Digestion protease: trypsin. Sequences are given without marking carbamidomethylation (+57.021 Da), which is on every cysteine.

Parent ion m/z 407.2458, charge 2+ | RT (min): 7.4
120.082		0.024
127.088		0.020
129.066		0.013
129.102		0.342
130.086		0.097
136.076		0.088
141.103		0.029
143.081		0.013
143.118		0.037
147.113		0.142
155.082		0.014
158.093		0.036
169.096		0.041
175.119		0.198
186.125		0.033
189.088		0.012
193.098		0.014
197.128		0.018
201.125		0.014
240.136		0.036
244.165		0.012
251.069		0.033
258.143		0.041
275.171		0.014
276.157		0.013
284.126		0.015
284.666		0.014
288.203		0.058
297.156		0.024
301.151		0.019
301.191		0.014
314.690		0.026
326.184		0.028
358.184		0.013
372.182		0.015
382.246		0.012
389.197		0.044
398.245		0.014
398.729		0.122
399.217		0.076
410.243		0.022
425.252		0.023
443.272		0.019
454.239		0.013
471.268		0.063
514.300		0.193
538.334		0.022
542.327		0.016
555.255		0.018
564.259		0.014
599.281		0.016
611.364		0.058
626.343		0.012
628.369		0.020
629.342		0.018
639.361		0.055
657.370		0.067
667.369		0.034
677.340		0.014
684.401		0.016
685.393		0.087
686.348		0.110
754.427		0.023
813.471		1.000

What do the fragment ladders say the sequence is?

Given a precursor m/z of 407.2458 and a charge of 2+, the neutral mass equals 812.477 Da.

y series (read from the C-terminus; start 19.018, water plus a proton):
y1 147.113: +128.095 = K
y2 276.157: +129.044 = maybe E
y? 628.369: +352.212 = a gap (residues unknown)
y? 685.393: +57.024 = G
The whole peptide (MH+) lies 128.09 above the last y ion, matching K

b series from the N-terminal end, starting value H+ (1.007):
b2 186.125: +185.118 = a gap that may be G + K (this step gives no order)
b? 425.252: +239.127 = a gap (residues unknown)
b? 538.334: +113.082 = L/I
From: last b ion; to: whole peptide (MH+ - H2O); difference: 257.14 = a gap that may be E + K, or R + T (this step gives no order)

What the steps support is KG{239.127}L{129.044}K; they leave the rest open. L is written for L/I.

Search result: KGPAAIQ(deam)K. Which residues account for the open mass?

The gap of 239.127 is PAA, calculated 239.127.
The gap of 129.044 is Q(deam), calculated 129.043.
The whole peptide comes to 812.476 Da, against 812.477 measured.

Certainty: 99%
Explained peaks: {"y(1)-H2O": 129.102, "y(1)-NH3": 130.086, "y(1)": 147.113, "b(2)-NH3": 169.096, "b(2)": 186.125, "y(2)": 276.157, "y(6)++": 314.690, "precursor-H2O++": 398.245, "precursor-NH3++": 398.729, "b(5)": 425.252, "b(6)": 538.334, "y(6)": 628.369, "y(7)": 685.393}